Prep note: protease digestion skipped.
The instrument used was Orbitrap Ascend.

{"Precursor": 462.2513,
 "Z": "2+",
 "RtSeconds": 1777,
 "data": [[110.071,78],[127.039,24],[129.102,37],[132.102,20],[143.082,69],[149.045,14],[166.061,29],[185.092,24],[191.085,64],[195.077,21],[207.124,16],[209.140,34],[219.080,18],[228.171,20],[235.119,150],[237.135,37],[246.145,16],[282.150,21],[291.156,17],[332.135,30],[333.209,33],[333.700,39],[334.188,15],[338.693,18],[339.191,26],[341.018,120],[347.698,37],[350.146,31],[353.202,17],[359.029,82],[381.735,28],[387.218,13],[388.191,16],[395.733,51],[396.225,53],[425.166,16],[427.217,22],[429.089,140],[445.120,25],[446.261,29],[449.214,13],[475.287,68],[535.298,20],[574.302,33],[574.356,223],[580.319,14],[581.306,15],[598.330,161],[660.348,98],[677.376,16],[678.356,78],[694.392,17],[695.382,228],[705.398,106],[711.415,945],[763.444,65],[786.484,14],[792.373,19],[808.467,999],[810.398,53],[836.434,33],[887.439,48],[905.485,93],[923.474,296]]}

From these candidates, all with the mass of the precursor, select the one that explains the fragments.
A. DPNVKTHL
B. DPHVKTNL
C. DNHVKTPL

Answer: B
How many b and y ions does each candidate match? 3 for A, 9 for B and 2 for C.

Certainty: almost certain
Matched peaks:
- imm(H), 110.071
- y1, 132.102
- a2, 185.092
- b2-H2O, 195.077
- internal-PH-CO, 207.124
- internal-HV-CO, 209.140
- internal-VK, 228.171
- internal-PH, 235.119
- internal-HV, 237.135
- y2, 246.145
- b3-H2O, 332.135
- internal-PHV, 334.188
- y6-NH3++, 347.698
- b3, 350.146
- b7-NH3++, 388.191
- y7-H2O++, 395.733
- y7-NH3++, 396.225
- b4, 449.214
- y4, 475.287
- y5, 574.356
- b6-H2O, 660.348
- internal-PHVKTN, 677.376
- b6, 678.356
- y6-NH3, 694.392
- y6, 711.415
- y7, 808.467